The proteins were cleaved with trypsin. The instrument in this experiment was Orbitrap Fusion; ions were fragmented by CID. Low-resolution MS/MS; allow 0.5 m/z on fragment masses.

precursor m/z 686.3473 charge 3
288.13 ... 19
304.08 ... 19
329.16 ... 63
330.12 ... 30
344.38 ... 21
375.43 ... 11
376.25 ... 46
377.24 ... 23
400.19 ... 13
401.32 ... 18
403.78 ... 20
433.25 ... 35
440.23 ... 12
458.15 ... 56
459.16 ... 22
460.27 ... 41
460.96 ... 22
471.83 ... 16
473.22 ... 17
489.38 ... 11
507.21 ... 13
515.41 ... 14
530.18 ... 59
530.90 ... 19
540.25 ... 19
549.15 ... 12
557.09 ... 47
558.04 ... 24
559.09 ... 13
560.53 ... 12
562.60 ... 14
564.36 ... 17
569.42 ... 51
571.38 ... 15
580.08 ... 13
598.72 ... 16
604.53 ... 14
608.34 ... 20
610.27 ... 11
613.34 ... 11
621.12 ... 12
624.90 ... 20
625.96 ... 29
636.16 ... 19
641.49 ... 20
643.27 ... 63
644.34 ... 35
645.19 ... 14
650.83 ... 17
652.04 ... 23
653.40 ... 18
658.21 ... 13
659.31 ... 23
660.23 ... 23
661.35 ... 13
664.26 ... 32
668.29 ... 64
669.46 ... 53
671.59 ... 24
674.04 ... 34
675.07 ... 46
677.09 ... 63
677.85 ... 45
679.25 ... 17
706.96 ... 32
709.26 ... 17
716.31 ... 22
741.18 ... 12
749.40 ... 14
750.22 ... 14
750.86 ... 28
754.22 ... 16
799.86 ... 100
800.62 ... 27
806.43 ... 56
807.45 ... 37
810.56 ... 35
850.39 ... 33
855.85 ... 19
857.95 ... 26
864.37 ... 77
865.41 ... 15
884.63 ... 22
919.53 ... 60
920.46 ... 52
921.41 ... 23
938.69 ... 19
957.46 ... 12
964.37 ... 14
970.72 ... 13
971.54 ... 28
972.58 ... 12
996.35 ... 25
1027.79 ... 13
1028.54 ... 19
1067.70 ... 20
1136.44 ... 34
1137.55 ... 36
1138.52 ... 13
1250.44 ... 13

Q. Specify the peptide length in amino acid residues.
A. The peptide is 15 residues long.

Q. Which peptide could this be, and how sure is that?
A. (tmt)-NNLHDPMSGGWGEGK(tmt) - probable

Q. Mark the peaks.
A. 376.25 -> y(1), 433.25 -> y(2), 440.23 -> b(2)-H2O, 458.15 -> b(2), 459.16 -> b(2) iso1, 460.27 -> y(7)++, 569.42 -> y(9)++, 571.38 -> b(3), 675.07 -> y(11)++, 919.53 -> y(7), 1137.55 -> y(9)